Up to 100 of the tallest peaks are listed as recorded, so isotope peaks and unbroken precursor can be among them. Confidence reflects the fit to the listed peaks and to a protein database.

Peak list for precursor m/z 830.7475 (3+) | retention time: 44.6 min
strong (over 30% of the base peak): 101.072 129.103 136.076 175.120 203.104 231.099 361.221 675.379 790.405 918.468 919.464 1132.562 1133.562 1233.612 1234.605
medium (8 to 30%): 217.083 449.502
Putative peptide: TEIDKPSQMQVTDVQDNSISVR (high)
Formula: C102H172N30O40S
Precursor mass error: +5.6 ppm
Explained intensity: 83%
Bond coverage: 8 of 21
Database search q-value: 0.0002
Protein: Fibronectin (FN1, Q28377)
Position in protein: 1631-1652
Order not shown by the fragments: T1-E2, I3-V11, D13-V14, N17-I19, S20-V21
Matched peaks: {"101.072": "Imm-Q", "175.120": "y1", "203.104": "a2", "217.083": "internal TD", "231.099": "b2", "361.221": "y3", "675.379": "y6", "790.405": "y7", "918.468": "y8", "919.464": "y8 isotope", "1132.562": "y10", "1133.562": "y10 isotope", "1233.612": "y11", "1234.605": "y11 isotope"}

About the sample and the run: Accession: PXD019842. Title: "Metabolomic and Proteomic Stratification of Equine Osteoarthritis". The sample was taken from Equus caballus. Conditions of this sample: material: synovial fluid; extract: ProteoMiner depleted. Protease: trypsin. What were the spectra measured on? Q Exactive.